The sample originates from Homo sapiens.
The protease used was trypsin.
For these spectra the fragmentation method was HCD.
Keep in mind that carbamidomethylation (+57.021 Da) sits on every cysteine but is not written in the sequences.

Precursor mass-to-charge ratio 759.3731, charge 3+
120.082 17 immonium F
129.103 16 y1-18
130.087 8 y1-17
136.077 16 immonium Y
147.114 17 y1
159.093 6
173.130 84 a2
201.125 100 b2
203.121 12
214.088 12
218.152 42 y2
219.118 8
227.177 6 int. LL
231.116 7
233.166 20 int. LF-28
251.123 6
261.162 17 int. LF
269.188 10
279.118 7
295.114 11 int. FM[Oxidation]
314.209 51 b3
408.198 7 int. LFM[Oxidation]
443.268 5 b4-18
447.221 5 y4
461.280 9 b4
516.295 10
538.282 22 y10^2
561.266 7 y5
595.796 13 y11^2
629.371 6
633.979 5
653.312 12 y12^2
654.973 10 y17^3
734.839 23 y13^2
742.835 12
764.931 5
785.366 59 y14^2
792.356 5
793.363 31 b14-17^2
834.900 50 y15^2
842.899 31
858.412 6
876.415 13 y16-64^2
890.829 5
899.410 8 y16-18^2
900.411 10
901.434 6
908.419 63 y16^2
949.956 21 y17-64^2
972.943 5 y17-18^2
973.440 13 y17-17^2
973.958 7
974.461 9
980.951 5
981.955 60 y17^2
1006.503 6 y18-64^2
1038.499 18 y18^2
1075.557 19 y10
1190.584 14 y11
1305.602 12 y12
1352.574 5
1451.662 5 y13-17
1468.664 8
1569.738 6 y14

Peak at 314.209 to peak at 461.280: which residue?
The spacing comes out at 147.071. That corresponds to phenylalanine (F), residue mass 147.068.

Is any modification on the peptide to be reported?
Yes. Modification entry: oxidation on M5.

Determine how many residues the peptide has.
It contains 20 residues.

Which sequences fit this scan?
SLLFM[Oxidation]VTYDDGSTRLNNDAK
Assignment confidence: high, 99%